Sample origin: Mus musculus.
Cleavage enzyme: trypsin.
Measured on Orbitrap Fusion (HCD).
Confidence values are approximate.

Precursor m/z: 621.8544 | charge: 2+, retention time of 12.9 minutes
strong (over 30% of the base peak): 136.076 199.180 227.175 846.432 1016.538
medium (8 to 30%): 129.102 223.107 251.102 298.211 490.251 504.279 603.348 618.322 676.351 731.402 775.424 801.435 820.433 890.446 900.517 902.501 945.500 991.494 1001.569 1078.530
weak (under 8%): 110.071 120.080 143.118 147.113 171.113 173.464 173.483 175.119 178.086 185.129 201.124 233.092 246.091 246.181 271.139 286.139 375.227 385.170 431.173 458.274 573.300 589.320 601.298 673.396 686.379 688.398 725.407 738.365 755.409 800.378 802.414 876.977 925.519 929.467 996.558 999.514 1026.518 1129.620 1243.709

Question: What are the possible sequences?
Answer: IIAVDINK[GG]DK (very high, 99%)

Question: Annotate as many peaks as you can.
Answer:
m/z 129.102: y1-H2O
m/z 143.118: internal AV-CO
m/z 147.113: y1
m/z 171.113: internal AV
m/z 185.129: internal IA
m/z 199.180: a2
m/z 227.175: b2
m/z 286.139: internal AVD
m/z 298.211: b3
m/z 504.279: y3
m/z 601.298: y4-NH3
m/z 618.322: y4
m/z 731.402: y5
m/z 846.432: y6
m/z 945.500: y7
m/z 999.514: y8-NH3
m/z 1016.538: y8
m/z 1129.620: y9
Further peaks fit a co-eluting peptide: YSTDVSVDEVK/2 at m/z 621.30, with y2 246.181, b2 251.102, y3 375.227, y4 490.251, y5 589.320, y6 676.351, y7 775.424, y8 890.446, y9 991.494, y10 1078.530